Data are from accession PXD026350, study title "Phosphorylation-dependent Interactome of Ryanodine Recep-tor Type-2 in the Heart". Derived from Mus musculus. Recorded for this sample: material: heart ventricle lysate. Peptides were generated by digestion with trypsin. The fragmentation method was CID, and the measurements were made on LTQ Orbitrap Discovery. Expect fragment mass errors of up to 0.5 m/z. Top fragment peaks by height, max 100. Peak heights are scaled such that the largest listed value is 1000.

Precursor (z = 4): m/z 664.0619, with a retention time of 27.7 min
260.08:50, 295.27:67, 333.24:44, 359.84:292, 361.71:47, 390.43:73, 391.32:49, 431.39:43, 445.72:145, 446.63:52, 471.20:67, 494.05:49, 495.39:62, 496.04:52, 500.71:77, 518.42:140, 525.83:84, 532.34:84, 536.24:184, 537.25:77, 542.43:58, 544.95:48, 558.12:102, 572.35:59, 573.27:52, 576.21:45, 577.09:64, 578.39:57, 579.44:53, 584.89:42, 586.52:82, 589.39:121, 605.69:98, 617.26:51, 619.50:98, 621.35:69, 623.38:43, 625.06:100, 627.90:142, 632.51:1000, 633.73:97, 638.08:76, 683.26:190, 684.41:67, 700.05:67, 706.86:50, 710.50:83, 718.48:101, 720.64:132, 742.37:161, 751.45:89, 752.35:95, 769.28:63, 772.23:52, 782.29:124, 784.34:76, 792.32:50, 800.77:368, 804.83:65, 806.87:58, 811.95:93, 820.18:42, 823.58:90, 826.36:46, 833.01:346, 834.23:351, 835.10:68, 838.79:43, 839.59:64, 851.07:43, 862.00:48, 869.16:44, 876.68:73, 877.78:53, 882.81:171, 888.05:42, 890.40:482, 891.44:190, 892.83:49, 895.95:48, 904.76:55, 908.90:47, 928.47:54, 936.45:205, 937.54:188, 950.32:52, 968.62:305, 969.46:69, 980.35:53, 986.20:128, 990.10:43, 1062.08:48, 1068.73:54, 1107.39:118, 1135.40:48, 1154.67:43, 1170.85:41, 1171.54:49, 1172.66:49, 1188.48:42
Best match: [Carbamidomethyl]-HQGVM[Oxidation]VGMGQKDC[Carbamidomethyl]YVGDEAQSKR (confidence 0.30); H[Carbamidomethyl]QGVM[Oxidation]VGMGQKDC[Carbamidomethyl]YVGDEAQSKR (confidence 0.05)
The fragments leave the site open.
Matched peaks for the first candidate:
y6 2+ 359.84
y8 2+ 445.72
y4 518.42
y5 589.39
y6 718.48
b13-H2O 2+ 742.37
b13 2+ 751.45
b7 782.29
b14 2+ 833.01
b15 2+ 882.81
y8 890.40
y8 iso1 891.44
y16 2+ 936.45
b17 2+ 968.62